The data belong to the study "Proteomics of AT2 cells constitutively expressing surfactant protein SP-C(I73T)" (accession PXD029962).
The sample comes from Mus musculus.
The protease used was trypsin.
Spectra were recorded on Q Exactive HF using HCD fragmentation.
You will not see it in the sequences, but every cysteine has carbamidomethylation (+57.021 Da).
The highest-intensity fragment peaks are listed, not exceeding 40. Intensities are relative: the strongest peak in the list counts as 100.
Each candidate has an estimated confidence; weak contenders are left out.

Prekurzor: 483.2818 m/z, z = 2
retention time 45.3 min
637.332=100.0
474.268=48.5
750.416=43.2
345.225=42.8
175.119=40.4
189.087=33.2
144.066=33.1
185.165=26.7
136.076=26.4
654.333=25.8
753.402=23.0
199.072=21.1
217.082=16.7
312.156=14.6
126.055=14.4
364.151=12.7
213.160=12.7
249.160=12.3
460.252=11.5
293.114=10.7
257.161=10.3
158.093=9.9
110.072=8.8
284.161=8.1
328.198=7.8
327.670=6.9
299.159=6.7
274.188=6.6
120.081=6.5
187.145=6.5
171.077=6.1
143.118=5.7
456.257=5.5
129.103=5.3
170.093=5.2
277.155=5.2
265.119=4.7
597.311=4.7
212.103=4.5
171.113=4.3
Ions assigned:
175.119	y1 +R
274.188	y2 +V
345.225	y3 +A
460.252	y4 +D
597.311	y5 +H
299.159	y5++
654.333	y6 +G
327.670	y6++
753.402	y7 +V
213.160	b2 +VL
158.093	y1-NH3
257.161	y2-NH3
328.198	y3-NH3
185.165	a2
143.118	internal AV-CO
171.113	internal AV
110.072	Imm-H
Hits:
* VLVGHDAVR: 99%
Mods: none | Elemental formula: C42H72N14O12 | Theoretical neutral mass: 964.5454 Da | From protein: Cytochrome P450 2S1 (Cyp2s1, Q9DBX6) | Observed mass: 964.549 Da | Specificity: one end was not made by the enzyme